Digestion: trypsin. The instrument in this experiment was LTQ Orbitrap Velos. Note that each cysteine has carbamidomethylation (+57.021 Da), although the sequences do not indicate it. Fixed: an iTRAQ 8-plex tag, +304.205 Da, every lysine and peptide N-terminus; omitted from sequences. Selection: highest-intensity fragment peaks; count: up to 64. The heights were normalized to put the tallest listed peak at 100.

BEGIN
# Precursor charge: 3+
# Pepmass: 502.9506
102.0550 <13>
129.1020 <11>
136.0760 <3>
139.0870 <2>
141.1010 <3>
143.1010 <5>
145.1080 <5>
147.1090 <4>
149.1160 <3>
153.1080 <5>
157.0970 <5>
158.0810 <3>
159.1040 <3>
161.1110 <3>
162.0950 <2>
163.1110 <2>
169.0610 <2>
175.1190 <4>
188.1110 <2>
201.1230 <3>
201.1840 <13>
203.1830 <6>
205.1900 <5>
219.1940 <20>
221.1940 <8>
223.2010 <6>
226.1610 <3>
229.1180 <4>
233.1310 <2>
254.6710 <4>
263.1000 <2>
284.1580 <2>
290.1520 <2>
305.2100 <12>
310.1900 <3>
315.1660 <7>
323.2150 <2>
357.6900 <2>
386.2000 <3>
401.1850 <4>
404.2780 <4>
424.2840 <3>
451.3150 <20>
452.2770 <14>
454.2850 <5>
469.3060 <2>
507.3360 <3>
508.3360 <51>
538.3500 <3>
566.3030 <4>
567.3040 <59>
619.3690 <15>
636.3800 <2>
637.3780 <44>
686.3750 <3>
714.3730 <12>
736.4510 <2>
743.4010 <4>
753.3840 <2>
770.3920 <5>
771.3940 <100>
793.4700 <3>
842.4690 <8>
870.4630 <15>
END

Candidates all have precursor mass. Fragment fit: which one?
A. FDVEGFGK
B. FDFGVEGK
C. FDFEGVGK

Choose B, FDFGVEGK. How many b and y ions does each candidate match? 6 for A, 12 for B and 8 for C.

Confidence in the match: 99%
Marked peaks: 451.3150 [y1 +K], 226.1610 [y1 2+], 508.3360 [y2 +G], 254.6710 [y2 2+], 637.3780 [y3 +E], 736.4510 [y4 +V], 793.4700 [y5 +G], 452.2770 [b1 +F], 567.3040 [b2 +D], 714.3730 [b3 +F], 771.3940 [b4 +G], 870.4630 [b5 +V], 619.3690 [y3-H2O], 310.1900 [y3-H2O 2+], 753.3840 [b4-H2O], 424.2840 [a1], 686.3750 [a3], 743.4010 [a4], 842.4690 [a5], 129.1020 [internal-GV-CO], 157.0970 [internal-GV], 201.1230 [internal-VE-CO], 229.1180 [internal-VE], 263.1000 [internal-DF], 102.0550 [imm E], 305.2100 [whole tag]